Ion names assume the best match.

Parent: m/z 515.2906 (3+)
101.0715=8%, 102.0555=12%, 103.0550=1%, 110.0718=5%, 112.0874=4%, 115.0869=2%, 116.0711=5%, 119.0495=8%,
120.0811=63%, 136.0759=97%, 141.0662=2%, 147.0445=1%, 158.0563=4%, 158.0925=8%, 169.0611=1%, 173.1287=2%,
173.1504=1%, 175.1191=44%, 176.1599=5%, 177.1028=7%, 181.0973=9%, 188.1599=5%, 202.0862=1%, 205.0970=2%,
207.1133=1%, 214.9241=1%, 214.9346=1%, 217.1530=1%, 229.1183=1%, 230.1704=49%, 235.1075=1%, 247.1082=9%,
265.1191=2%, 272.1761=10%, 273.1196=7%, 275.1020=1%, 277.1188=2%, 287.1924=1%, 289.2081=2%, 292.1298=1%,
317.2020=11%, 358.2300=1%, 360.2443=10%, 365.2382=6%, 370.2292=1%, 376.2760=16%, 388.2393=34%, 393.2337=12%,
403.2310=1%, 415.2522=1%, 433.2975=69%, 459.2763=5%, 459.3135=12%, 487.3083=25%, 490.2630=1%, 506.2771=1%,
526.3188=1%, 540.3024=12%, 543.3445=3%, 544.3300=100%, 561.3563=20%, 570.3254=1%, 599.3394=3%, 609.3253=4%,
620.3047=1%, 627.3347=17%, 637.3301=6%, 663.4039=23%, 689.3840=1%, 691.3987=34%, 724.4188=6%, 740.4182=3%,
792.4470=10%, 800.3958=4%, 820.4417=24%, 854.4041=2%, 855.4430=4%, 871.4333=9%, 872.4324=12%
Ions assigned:
mz,ion
101.0715,immonium Q
102.0555,immonium E
120.0811,immonium F
136.0759,immonium Y
177.1028,internal GF-CO
205.0970,internal GF
217.1530,y(2)(2+)
230.1704,intact tag
277.1188,internal FE
289.2081,a(1)
292.1298,internal YQ
317.2020,b(1)
360.2443,a(2)
370.2292,b(2)-H2O
376.2760,y(1)
388.2393,b(2)
433.2975,y(2)
459.3135,a(3)
487.3083,b(3)
526.3188,b(4)-H2O
543.3445,y(3)-H2O
544.3300,b(4)
561.3563,y(3)
663.4039,a(5)
691.3987,b(5)
724.4188,y(4)
792.4470,a(6)
820.4417,b(6)
Candidates:
* (+229.16)-SAVGFEYQGK(+229.16) | very strong, 99%
PTMs: a TMT 6/10/11-plex tag on the N-terminus and a TMT 6/10/11-plex tag on K10; Mass error: +3.4 ppm; Intensity explained: 72%; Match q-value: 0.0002; Source protein: Src substrate cortactin (Cttn, Q60598); Protein's organism: Mus musculus; Measured neutral mass: 1542.850 Da; Order not shown by the fragments: none

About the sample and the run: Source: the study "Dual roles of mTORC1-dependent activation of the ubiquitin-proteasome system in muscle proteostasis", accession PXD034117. Sample source (organism): Mus musculus. Experimental condition: material: skeletal muscle. The protease used was trypsin. Spectra were acquired on Q Exactive HF.